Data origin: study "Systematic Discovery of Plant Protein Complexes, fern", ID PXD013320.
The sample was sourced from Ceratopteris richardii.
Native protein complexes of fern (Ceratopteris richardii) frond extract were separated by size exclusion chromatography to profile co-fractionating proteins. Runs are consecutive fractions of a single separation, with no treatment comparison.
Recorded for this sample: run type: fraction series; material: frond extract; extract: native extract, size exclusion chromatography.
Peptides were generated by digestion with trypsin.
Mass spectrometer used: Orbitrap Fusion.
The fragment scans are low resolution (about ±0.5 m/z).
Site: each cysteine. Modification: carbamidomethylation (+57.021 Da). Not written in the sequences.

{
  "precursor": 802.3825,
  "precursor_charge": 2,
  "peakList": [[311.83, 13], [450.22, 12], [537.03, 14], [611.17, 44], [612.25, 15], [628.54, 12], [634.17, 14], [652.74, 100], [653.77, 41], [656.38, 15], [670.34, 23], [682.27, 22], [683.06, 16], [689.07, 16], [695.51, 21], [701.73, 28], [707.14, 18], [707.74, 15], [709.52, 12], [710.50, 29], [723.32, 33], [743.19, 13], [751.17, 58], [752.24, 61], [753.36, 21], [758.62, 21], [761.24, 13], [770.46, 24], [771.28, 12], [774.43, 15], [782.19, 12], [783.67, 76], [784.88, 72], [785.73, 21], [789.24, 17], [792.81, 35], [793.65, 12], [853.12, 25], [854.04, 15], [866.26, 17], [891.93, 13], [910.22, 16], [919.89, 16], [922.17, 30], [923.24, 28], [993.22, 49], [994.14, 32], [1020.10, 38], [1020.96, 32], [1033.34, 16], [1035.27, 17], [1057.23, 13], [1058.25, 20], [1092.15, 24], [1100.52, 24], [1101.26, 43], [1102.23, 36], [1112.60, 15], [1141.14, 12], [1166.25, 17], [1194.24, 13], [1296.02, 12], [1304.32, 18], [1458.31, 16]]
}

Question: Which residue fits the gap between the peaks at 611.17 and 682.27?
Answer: For a gap of 71.10, the match is alanine (A), with residue mass 71.04.

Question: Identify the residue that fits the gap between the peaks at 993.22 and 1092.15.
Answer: The two peaks differ by 98.93; this matches valine (V), residue mass 99.07.

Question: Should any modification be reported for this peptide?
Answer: No modifications to list.

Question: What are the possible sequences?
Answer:
- LADPDVAGNPSEYQK | 0.99

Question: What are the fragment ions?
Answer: b6 = 611.17 | b6 iso1 = 612.25 | y12++ = 652.74 | b7 = 682.27 | y6 = 751.17 | b9 = 853.12 | b9 iso1 = 854.04 | y8 = 922.17 | y9 = 993.22 | y9 iso1 = 994.14 | y10 = 1092.15 | b12 = 1166.25 | y12 = 1304.32

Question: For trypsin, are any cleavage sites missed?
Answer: There are none.

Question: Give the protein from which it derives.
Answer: Prokaryotic-type class I peptide chain release factors domain-containing protein (KP509_06G071000, A0A8T2UU06), residues 97 to 111.

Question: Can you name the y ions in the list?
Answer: y6, y8, y9, y10 and y12.